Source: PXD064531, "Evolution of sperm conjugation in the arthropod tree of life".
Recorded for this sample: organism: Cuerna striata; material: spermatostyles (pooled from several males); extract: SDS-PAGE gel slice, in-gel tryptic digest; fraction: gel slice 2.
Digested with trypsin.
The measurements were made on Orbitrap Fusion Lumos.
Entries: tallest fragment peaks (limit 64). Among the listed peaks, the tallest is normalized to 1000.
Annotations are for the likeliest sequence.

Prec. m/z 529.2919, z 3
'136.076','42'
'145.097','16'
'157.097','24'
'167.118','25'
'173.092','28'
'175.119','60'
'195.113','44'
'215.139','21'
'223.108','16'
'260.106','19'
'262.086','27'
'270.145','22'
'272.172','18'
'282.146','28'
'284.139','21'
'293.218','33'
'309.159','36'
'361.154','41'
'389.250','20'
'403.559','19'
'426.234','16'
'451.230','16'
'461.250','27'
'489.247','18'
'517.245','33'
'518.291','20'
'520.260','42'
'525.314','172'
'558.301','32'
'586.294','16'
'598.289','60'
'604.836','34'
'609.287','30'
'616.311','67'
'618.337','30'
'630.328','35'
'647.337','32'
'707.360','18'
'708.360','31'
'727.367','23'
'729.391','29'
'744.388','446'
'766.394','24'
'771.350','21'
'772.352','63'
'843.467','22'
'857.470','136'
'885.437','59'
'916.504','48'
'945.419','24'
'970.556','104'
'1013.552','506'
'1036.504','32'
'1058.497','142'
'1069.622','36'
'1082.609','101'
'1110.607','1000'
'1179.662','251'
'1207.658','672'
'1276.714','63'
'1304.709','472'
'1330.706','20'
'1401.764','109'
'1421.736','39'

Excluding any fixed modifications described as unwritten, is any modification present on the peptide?
Yes. What should be reported: carbamidomethylation on C5.

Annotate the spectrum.
389.250: y3 +NKK, 518.291: y4 +E, 647.337: y5 +E, 744.388: y6 +P, 857.470: y7 +L, 970.556: y8 +I, 1069.622: y9 +V, 1330.706: y11 +TC(cam), 157.097: b2 +VG, 517.245: b5 +VTC(cam), 616.311: b6 +V, 729.391: b7 +I, 727.367: y6-NH3, 1421.736: b13-H2O, 489.247: a5

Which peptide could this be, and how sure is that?
VGVTC(cam)VILPEENKK, probability 99%

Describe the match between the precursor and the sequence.
m/z (calc) = 529.2921; error = -0.4 ppm.

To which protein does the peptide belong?
Lon protease homolog, mitochondrial (g.29287, A0A1B6G104, Cuerna arida), residues 926 to 939 (other genes whose proteins hold it: 1).